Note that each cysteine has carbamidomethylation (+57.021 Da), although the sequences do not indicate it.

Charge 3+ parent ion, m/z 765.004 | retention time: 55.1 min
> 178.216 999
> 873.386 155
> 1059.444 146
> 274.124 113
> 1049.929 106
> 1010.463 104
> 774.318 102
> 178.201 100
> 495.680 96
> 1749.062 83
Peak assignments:
274.124 b2
774.318 y6
873.386 y7
1010.463 y16²⁺
1059.444 y9
Top hit: LCFK(gg)ENAEQGEVDMESHR [60%] / something unlisted [40%]

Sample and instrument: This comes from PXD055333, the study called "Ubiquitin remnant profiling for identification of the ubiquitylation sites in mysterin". The sample was prepared from Homo sapiens. Experimental condition: strain: HEK293T; material: cells; extract: K-ε-GG ubiquitin remnant peptide enrichment. Cleaved with trypsin. Spectra were acquired by HCD fragmentation; the instrument was Orbitrap Fusion Lumos.